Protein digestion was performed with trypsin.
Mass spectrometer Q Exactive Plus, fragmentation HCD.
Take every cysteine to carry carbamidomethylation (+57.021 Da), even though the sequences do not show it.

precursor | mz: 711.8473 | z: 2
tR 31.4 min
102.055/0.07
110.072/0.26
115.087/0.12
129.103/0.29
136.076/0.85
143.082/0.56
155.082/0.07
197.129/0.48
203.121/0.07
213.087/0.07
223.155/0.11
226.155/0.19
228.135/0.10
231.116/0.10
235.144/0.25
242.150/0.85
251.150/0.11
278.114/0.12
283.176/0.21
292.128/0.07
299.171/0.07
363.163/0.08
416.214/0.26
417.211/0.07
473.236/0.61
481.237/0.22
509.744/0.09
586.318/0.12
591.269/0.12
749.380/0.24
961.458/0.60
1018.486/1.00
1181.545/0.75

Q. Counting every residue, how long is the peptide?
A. Number of residues: 14.

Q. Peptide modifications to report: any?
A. No, nothing to report.

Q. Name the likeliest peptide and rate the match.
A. {"AAVYGPDYLGPKGD": 0.99}

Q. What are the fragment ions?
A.
115.087 a2
136.076 immonium Y
143.082 b2
155.082 internal-GP
213.087 internal-PD
226.155 internal-PK
242.150 b3
283.176 internal-GPK
416.214 y4
417.211 internal-VYGP
473.236 y5
481.237 y9++
509.744 y10++
586.318 y6
591.269 y11++
749.380 y7
961.458 y9
1018.486 y10
1181.545 y11